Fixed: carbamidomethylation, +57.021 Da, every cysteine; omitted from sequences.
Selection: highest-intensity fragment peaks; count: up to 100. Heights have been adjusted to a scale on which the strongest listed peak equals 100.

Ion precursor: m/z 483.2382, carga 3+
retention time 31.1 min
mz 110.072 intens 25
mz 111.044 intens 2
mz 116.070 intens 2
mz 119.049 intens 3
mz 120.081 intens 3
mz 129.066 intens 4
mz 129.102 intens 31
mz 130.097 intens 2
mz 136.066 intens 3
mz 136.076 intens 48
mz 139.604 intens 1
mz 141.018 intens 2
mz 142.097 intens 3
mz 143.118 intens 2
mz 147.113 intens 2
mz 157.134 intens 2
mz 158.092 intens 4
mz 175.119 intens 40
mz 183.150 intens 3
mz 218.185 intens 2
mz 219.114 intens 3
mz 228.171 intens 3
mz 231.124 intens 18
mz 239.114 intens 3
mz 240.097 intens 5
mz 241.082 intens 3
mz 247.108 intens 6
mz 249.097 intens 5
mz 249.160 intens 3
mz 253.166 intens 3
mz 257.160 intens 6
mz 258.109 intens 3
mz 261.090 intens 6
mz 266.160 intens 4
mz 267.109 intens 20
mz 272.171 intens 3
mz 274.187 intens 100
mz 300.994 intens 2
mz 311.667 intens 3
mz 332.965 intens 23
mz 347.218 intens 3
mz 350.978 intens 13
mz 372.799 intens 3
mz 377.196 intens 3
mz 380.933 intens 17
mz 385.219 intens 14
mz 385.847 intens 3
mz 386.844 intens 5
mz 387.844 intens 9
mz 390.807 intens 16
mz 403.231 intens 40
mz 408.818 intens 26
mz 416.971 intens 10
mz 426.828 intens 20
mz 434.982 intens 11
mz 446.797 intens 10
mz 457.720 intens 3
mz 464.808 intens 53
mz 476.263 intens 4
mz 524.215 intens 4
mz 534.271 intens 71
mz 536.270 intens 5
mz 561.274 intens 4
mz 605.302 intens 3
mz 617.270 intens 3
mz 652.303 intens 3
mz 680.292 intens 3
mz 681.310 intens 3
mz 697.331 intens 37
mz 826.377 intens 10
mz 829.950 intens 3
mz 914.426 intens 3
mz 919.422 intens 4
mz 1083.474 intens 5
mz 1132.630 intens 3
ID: VKHEQEYMEVR
Conf.: 0.99
PTMs: none | Elemental formula: C62H98N18O20S | Calculated monoisotopic mass: 1446.6925 Da | Cleavages seen: 8 of 10 | Protein: Transmembrane emp24 domain-containing protein 2 (TMED2, Q15363) | Protein positions: 144-154 | Organism: Homo sapiens | Neutral mass: 1446.693 Da
Fragment matches: 110.07 (immonium H), 136.08 (immonium Y), 158.09 (y1-NH3), 175.12 (y1), 228.17 (b2), 239.11 (int HE-CO), 240.10 (int EQ-H2O), 249.10 (int HE-H2O), 257.16 (y2-NH3), 258.11 (int EQ), 261.09 (int ME), 266.16 (int KH), 267.11 (int HE), 274.19 (y2), 311.67 (b5^2), 347.22 (b3-H2O), 385.22 (y3-H2O), 403.23 (y3), 457.72 (b7^2), 476.26 (b4-H2O), 534.27 (y4), 605.30 (b5-NH3), 697.33 (y5), 826.38 (y6), 914.43 (b7), 1083.47 (y8)

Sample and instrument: The biological material was derived from Homo sapiens. Fragmented using HCD.